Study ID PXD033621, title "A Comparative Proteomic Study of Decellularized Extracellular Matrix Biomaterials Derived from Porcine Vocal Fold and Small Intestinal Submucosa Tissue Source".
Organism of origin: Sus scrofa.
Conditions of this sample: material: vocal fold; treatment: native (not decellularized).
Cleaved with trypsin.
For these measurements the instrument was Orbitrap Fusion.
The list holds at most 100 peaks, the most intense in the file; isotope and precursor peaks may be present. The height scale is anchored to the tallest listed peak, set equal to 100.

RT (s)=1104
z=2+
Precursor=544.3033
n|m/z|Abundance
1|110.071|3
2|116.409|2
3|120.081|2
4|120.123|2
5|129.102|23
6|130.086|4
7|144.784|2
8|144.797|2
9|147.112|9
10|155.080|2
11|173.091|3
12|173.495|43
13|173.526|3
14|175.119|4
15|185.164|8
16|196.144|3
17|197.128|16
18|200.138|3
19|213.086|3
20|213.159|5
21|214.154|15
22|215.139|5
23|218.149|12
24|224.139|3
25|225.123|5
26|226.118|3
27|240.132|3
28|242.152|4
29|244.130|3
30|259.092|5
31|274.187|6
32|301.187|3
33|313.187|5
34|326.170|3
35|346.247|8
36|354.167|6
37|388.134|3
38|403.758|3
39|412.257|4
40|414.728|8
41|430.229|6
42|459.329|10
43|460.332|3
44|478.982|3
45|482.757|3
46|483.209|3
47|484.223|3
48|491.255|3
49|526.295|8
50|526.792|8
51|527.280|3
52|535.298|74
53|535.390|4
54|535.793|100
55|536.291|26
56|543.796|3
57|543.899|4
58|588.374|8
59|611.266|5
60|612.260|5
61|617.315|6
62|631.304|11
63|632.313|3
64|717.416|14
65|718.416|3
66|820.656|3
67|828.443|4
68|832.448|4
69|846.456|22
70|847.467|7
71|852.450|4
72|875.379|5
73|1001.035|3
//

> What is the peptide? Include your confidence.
{"QLEEEIKAK": 0.99}

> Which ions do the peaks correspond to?
  535.793 precursor-NH3^2+
  535.298 precursor-H2O^2+
  536.291 precursor-NH3^2+ iso1
  129.102 y1-H2O
  846.456 y7
  214.154 a2
  717.416 y6
  218.149 y2
  459.329 y4
  147.112 y1
  346.247 y3
  414.728 y7-H2O^2+
  588.374 y5
  847.467 y7 iso1
  354.167 b3-NH3
  225.123 b2-NH3
  259.092 int EE
  611.266 b5-H2O
  612.260 b5-NH3
  130.086 y1-NH3
  828.443 y7-H2O
  242.152 b2
  852.450 b7-H2O
  460.332 y4 iso1
  718.416 y6 iso1
  483.209 b4-NH3
  388.134 int EEE
  224.139 b2-H2O
  200.138 y2-H2O

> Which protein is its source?
Myosin-2 (MYH2, Q9TV63), residues 1322 to 1330; number of other genes with the same peptide: 3.

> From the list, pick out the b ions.
b2.

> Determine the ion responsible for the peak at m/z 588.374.
m/z 588.374 is identified as y5, representing the last 5 residues (EIKAK), charge 1+.